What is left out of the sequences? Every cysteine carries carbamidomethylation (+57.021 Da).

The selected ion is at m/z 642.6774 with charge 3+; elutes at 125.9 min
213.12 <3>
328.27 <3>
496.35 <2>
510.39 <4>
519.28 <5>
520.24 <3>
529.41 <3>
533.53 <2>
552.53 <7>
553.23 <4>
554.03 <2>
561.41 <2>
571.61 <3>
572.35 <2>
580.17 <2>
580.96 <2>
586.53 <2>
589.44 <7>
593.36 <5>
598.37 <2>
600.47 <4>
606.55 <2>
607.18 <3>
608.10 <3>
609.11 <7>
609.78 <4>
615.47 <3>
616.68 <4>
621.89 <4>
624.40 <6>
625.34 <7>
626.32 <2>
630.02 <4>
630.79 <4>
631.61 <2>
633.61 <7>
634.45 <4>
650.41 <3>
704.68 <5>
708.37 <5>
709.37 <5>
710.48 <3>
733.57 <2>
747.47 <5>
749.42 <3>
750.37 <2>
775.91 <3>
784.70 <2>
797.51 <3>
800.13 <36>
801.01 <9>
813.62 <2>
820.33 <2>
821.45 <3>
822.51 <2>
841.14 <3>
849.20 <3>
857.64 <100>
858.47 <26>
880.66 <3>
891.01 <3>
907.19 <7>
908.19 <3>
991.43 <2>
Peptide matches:
- LVDPERPLVSAVMGEWK: 99%
Chemical formula: C87H140N22O25S
Error: +1.2 ppm
Share of listed intensity explained: 40%
Cleavages seen: 6 of 16
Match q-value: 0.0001
Measured neutral mass: 1925.010 Da
Peak annotations: 213.12 -> b_2, 328.27 -> b_3, 519.28 -> y_4, 650.41 -> y_5, 749.42 -> y_6, 800.13 -> y_14^2+, 820.33 -> y_7, 857.64 -> y_15^2+

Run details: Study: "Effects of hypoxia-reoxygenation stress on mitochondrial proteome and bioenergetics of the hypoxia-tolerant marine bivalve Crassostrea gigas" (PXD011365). Source organism: Magallana gigas. Recorded for this sample: material: gill mitochondria; extract: phosphoprotein-enriched mitochondrial proteins. The proteins were cleaved with trypsin. Precursor fragmentation: CID. Fragment m/z values are accurate only to about 0.5.